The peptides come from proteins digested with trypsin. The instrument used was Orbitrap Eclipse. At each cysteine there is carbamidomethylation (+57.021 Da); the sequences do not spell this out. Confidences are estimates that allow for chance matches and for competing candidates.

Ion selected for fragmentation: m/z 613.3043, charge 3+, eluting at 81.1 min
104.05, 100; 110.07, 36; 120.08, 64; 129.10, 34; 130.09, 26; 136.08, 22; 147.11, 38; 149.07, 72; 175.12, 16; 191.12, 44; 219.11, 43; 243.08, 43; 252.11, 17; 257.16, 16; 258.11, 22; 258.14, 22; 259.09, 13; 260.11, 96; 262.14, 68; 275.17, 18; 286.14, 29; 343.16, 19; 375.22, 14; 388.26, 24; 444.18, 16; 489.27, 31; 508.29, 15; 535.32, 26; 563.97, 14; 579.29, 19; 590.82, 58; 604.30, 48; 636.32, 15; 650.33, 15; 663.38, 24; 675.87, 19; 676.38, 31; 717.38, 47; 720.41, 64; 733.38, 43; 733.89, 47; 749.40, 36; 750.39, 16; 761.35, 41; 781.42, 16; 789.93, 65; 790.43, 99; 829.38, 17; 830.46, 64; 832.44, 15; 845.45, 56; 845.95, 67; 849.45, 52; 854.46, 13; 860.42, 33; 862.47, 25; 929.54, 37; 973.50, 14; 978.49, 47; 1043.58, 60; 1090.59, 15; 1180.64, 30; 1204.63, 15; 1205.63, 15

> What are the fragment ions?
147.11 -> y1 +K, 275.17 -> y2 +Q, 388.26 -> y3 +L, 535.32 -> y4 +F, 663.38 -> y6 +GA, 720.41 -> y7 +G, 849.45 -> y8 +E, 978.49 -> y9 +E, 219.11 -> b2 +AF, 761.35 -> b8, 860.42 -> b9 +V, 129.10 -> y1-H2O, 130.09 -> y1-NH3, 257.16 -> y2-H2O, 258.14 -> y2-NH3, 191.12 -> a2, 258.11 -> int(DAA), 286.14 -> int(VDA), 120.08 -> imm(F)

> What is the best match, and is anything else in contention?
AFVDAAEGVEEGGAFLQK
Match confidence: confident
Probable second peptide in the scan: MQIDGIHNVLIDNIDK (3+, m/z 613.32): 260.11 -> b2, 262.14 -> y2, 375.22 -> y3, 489.27 -> y4, 604.30 -> y5, 717.38 -> y6, 830.46 -> y7, 929.54 -> y8, 1043.58 -> y9, 1180.64 -> y10